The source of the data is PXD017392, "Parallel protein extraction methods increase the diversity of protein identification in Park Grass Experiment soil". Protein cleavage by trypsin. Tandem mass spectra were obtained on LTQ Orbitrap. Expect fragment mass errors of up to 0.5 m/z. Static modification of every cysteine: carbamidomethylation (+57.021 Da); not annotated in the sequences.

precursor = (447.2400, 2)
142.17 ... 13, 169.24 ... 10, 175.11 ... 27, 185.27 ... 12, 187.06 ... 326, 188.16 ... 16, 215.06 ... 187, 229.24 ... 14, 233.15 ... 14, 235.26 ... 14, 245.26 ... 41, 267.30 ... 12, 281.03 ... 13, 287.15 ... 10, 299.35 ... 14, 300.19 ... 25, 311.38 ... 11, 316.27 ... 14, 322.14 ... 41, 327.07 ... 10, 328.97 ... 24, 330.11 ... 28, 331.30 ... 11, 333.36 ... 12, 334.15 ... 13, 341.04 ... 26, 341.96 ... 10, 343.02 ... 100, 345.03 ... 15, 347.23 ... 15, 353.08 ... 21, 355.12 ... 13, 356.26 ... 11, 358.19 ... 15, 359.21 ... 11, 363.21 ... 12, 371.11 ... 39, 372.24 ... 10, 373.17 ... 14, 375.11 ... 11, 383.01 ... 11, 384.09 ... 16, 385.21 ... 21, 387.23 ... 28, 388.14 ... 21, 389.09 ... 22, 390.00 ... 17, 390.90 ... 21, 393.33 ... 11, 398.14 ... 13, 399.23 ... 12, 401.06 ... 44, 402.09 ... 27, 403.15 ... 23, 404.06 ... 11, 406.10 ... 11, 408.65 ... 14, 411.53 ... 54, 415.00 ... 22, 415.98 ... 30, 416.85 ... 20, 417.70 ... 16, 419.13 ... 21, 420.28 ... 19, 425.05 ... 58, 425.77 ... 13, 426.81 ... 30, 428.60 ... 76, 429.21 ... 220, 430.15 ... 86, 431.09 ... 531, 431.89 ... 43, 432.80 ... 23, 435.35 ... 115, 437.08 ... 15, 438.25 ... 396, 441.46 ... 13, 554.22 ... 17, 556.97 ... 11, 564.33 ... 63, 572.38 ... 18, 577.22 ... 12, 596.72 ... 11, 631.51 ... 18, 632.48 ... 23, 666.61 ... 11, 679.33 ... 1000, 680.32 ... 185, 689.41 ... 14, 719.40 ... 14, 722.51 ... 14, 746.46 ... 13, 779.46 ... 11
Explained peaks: 175.11 y1 +R, 322.14 y2 +F, 435.35 y3 +L, 564.33 y4 +E, 679.33 y5 +D, 215.06 b2 +TI, 330.11 b3 +D, 187.06 a2, 438.25 precursor-H2O^2, 680.32 y5 iso1
Putative IDs:
1. TIDELFR: 85%
Mods: none; Calculated mass: 892.4654 Da; Precursor mass error: +0.0 ppm; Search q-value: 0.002; Observed mass: 892.465 Da; Stretches of unproven order: T1-I2